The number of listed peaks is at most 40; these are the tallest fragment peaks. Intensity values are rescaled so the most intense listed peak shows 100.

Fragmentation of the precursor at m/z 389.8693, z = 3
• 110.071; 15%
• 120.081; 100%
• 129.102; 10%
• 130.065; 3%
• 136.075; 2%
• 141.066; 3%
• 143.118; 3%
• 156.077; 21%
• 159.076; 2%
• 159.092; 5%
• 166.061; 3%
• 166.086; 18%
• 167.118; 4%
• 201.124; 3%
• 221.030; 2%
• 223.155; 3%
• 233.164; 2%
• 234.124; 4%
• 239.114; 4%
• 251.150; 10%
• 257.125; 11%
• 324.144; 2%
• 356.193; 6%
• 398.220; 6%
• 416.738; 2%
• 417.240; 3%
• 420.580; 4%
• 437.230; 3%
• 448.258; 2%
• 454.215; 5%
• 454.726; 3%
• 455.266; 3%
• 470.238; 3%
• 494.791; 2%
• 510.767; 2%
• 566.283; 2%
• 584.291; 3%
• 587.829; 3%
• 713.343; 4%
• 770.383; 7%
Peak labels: 156.077: y1 | 257.125: y2 | 356.193: y3 | 455.266: y4 | 770.383: y6 | 510.767: y8++ | 398.220: b3 | 713.343: b5 | 239.114: y2-H2O | 566.283: b4-H2O | 233.164: a2 | 201.124: internal VT | 223.155: internal LH-CO | 251.150: internal LH | 324.144: internal HW | 437.230: internal LHW | 110.071: immonium H | 120.081: immonium F | 159.092: immonium W
Best match: FLHWEVVTH
Certainty: very high
Modifications: none | Formula: C57H78N14O13 | Monoisotopic mass: 1166.5873 Da | Mass error: -1.0 ppm | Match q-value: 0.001 | Organism: Homo sapiens | Measured neutral mass: 1166.586 Da | Residues the ladder does not order: L2-H3, W4-E5

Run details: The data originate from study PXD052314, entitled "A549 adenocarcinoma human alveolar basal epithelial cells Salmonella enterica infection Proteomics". Species in the dataset: Escherichia coli and Homo sapiens. The study asks whether proteasome-derived peptides act as antimicrobial defense peptides and how proteasome composition changes during bacterial infection. A549 lung epithelial cells were infected with Salmonella enterica for 1 or 4 hours in triplicate and analysed by whole-cell shotgun proteomics, peptidomics of proteasome-derived peptides (MAPP) and proteasome pull-down proteomics. Recorded for this sample: strain: A549; material: cells. Which protease was used? None; the peptides were measured undigested. Acquisition details: instrument Orbitrap Exploris 480, fragmentation HCD.